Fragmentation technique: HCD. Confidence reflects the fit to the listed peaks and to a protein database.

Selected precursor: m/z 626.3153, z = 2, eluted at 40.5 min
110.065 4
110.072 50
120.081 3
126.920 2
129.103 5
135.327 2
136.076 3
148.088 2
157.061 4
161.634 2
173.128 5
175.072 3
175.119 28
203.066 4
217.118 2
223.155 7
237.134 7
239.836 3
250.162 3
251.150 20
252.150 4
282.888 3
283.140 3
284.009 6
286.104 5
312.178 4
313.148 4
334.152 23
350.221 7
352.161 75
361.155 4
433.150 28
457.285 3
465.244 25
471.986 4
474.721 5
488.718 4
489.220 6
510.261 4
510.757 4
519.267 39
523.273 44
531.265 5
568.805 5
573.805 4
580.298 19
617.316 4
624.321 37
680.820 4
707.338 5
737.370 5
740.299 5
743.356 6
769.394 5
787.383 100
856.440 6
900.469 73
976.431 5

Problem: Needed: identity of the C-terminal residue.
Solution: Arginine, R.

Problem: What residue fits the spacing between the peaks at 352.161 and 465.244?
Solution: The residue mass of leucine or isoleucine (L/I) is 113.084, which matches the gap of 113.083.

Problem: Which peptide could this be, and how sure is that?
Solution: DVHLYTPNHR
Estimated confidence: near certain
Close rivals: none in contention

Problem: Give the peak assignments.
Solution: imm(H) at 110.072 | imm(Y) at 136.076 | y1 at 175.119 | internal HL-28 at 223.155 | internal VH at 237.134 | internal HL at 251.150 | y2 at 312.178 | internal TPN at 313.148 | b3-18 at 334.152 | internal VHL at 350.221 | b3 at 352.161 | b4 at 465.244 | y8-18^2 at 510.261 | y8-17^2 at 510.757 | y8^2 at 519.267 | y4 at 523.273 | y9^2 at 568.805 | y5 at 624.321 | y6 at 787.383 | y7 at 900.469

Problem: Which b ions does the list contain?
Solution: b3 and b4.

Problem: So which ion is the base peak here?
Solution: The peak at m/z 787.383 comes from y6, that is, the last 6 residues (YTPNHR), charge 1+.